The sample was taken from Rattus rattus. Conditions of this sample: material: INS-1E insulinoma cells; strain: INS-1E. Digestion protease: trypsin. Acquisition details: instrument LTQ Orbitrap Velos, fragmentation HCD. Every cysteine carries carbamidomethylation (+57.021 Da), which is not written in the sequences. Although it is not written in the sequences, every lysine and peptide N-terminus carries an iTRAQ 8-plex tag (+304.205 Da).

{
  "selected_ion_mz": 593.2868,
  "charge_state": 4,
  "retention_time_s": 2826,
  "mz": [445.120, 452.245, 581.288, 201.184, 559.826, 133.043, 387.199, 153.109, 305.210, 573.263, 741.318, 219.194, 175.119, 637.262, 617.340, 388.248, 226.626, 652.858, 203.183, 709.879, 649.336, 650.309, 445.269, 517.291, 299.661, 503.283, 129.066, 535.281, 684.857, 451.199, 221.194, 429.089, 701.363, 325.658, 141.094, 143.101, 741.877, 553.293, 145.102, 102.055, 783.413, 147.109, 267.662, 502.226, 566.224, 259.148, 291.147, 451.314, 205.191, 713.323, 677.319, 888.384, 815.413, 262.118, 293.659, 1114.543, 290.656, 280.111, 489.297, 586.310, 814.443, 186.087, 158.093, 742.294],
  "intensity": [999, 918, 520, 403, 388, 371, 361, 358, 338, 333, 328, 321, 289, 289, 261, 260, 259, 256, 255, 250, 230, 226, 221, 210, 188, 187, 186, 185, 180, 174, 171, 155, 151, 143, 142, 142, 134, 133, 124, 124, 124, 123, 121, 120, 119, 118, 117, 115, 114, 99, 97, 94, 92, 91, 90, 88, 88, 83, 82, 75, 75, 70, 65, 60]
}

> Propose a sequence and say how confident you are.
{"M(+15.99)ECFNADLKADM(+15.99)ER": 0.99}

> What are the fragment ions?
b1 452.25, b2 581.29, immonium C(cam) 133.04, y3-CH4SO 387.20, cleaved tag 305.21, y5-CH4SO 573.26, b3 741.32, y1 175.12, y5 637.26, y8-CH4SO++ 617.34, y9-CH4SO++ 652.86, y10-CH4SO++ 709.88, y8++ 649.34, b2-CH4SO 517.29, y6-CH4SO++ 503.28, y6++ 535.28, y9++ 684.86, y3 451.20, y10++ 741.88, a2 553.29, immonium E 102.06, y11-CH4SO++ 783.41, y4-CH4SO 502.23, y4 566.22, a3 713.32, b3-CH4SO 677.32, b4 888.38, y11++ 815.41, y1-NH3 158.09

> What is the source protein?
Sorting nexin-30 (Snx30, A0A0G2JUF2, Rattus norvegicus), residues 379 to 392.

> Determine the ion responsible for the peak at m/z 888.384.
The peak at m/z 888.384 is assigned to b4, which represents the first 4 residues (MECF), charge 1+.

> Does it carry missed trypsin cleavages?
Missed cleavage count: 1; located after K9.

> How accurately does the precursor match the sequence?
Against the calculated m/z of 593.2892, the error is -4.0 ppm.